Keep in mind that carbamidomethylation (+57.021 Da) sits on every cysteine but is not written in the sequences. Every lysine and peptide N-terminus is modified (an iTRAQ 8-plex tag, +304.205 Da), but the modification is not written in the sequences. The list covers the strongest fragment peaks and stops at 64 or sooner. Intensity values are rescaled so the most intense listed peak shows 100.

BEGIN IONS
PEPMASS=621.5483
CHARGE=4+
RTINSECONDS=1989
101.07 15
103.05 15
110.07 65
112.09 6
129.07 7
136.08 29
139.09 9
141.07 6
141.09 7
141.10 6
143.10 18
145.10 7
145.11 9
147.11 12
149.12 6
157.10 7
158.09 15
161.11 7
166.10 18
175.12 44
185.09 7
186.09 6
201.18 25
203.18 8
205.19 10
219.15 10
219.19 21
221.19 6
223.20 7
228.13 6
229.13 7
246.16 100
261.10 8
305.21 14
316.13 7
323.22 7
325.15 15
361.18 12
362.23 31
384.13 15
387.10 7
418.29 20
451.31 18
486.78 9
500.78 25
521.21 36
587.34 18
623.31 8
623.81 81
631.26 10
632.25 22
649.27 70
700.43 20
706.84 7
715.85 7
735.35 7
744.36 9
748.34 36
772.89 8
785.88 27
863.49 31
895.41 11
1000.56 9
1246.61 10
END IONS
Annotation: immonium Q (101.07) | immonium H (110.07) | immonium R-NH3 (112.09) | int. PS-CO (157.10) | y1-NH3 (158.09) | y1 (175.12) | int. PS (185.09) | int. VQ (228.13) | y2-NH3 (229.13) | y2 (246.16) | intact tag (305.21) | y5-H2O++ (316.13) | y3 (361.18) | b1 (362.23) | y4 (521.21) | b3 (587.34) | b8++ (623.81) | y5-H2O (631.26) | y5-NH3 (632.25) | y5 (649.27) | b4 (700.43) | b10-H2O++ (706.84) | b10++ (715.85) | b11-H2O++ (735.35) | b11++ (744.36) | y6 (748.34) | b12-H2O++ (785.88) | y7 (895.41) | b8 (1246.61)
Sequences that fit: {"GPQLFHM(+15.99)DPSGTFVQCDAR": "uncertain", "GPQLFH(+15.99)MDPSGTFVQCDAR": "uncertain"}
These differ only in where the modification sits.
Precursor neutral mass: 2482.164 Da

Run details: Digestion protease: trypsin. Instrument | Q Exactive.